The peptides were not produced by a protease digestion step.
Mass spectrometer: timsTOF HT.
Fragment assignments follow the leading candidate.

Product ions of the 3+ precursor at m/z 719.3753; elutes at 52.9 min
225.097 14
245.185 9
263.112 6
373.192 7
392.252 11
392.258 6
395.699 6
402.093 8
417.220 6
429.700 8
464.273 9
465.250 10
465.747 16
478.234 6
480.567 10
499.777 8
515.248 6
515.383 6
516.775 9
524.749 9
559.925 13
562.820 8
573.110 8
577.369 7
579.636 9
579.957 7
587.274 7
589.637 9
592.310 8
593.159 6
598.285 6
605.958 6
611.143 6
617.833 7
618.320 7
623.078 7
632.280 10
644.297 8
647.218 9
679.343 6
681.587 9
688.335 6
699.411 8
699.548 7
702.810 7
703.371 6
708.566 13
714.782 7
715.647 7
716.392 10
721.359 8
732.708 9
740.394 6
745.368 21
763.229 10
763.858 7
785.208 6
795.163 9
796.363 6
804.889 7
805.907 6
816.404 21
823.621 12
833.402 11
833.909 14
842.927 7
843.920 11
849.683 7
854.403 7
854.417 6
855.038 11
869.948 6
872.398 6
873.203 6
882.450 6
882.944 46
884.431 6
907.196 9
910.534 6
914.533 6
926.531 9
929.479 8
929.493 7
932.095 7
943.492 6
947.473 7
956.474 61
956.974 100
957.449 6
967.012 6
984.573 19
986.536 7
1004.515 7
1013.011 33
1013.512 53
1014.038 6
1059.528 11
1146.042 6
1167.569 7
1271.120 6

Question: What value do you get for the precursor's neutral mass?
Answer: Evaluating 3 × (m/z − 1.00728) gives 2155.104 Da.

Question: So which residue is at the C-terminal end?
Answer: Leucine or isoleucine [L/I].

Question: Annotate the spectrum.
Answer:
  956.974 b18++ 13C
  956.474 b18++
  1013.512 b19++ 13C
  882.944 b17++
  1013.011 b19++
  816.404 b7+
  745.368 b6+
  833.909 b16++ 13C
  225.097 b2+
  833.402 b16++
  392.252 y3+
  465.250 b8++
  632.280 b5+
  245.185 y2+
  926.531 y9+
  644.297 b12++
  592.310 internal PFYLA
  587.274 b10++
  373.192 b6++
  947.473 b18-H2O++
  804.889 b15++
  929.493 b8+

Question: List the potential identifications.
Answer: SHPFYLALEDGGLAHGVFLL
Est. probability: 0.99

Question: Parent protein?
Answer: Lysosomal alpha-glucosidase (Gaa, P70699), residues 294 to 313.

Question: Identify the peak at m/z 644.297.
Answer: m/z 644.297 is identified as b12++, representing the first 12 residues (SHPFYLALEDGG), charge 2+.

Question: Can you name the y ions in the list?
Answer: y2, y3 and y9.